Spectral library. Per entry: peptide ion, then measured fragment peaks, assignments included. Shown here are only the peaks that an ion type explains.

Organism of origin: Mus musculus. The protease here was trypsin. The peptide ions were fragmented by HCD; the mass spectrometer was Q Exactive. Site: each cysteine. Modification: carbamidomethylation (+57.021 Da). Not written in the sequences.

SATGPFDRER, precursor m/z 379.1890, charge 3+
84.046	43	immonium E-18
88.040	15	immonium D
102.056	21	immonium E
112.088	21	immonium R-17
120.082	38	immonium F
131.082	87	a2
141.066	9	b2-18
158.094	15	y1-17
159.077	42	b2
175.120	100	y1
230.636	7	y3(2+)
286.152	11	y2-18
401.697	10	y6-17(2+)
410.211	14	y6(2+)
438.721	17	y7(2+)
489.245	31	y8(2+)
705.330	8	y5-17
P(correct): 99%

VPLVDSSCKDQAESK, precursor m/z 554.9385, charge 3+
129.102	100	y1-18
130.086	40	y1-17
147.113	54	y1
169.134	17	a2
197.127	9	b2
234.144	38	y2
273.134	25	y5-17(2+)
570.256	20	y10(2+)
627.762	19	y11(2+)
677.305	38	y6
733.841	42	y13(2+)
805.404	22	y7
P(correct): 99%

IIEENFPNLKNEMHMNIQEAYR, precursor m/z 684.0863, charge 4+
199.182	100	a2
227.176	29	b2
355.125	39	int(EEN-18)
373.136	26	int(EEN)
409.222	21	y3
581.279	16	y9(2+)
666.324	28	y5
696.370	12	int(PNLKNE)
779.410	21	y6
832.392	19	y13(2+)
994.484	47	y16(2+)
1024.495	39	y8
1161.548	26	y9
P(correct): 99%